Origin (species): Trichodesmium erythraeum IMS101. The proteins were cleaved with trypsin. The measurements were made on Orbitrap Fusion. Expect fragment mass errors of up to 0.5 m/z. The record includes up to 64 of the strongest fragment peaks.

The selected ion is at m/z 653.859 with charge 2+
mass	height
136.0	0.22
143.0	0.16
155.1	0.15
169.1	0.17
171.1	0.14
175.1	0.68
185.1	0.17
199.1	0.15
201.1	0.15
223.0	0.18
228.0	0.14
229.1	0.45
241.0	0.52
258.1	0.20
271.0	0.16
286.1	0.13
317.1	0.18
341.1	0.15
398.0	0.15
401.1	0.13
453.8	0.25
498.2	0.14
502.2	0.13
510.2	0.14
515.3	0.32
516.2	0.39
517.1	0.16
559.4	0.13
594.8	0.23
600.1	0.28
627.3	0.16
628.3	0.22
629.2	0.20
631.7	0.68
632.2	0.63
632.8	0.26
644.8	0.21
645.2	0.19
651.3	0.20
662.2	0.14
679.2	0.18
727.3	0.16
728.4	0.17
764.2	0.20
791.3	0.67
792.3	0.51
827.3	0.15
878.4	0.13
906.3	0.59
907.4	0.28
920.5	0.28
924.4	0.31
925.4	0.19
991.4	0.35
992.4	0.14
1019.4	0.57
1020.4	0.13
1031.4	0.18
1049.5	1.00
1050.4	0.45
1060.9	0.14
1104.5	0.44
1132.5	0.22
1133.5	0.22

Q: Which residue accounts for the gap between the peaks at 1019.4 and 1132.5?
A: The distance between the peaks is 113.1, which fits the residue mass of leucine or isoleucine (L/I), 113.1.

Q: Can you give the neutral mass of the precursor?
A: 1305.703 Da, found by subtracting 1.00728 from the m/z and multiplying the difference by 2.

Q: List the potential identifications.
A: {"TREEYLNLIR": "99%"}

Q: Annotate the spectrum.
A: 136.0 [Y immonium]; 175.1 [y1]; 241.0 [b2-NH3]; 258.1 [b2]; 401.1 [y3]; 453.8 [b7++]; 498.2 [b4-H2O]; 515.3 [y4]; 516.2 [b4]; 517.1 [b4 iso1]; 628.3 [y5]; 644.8 [p-H2O++]; 651.3 [a5]; 662.2 [b5-NH3]; 679.2 [b5]; 791.3 [y6]; 878.4 [a7]; 906.3 [b7]; 907.4 [b7 iso1]; 920.5 [y7]; 1019.4 [b8]; 1020.4 [b8 iso1]; 1049.5 [y8]; 1050.4 [y8 iso1]; 1132.5 [b9]

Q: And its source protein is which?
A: GTP cyclohydrolase 1 (folE, Q117H2), residues 228 to 237.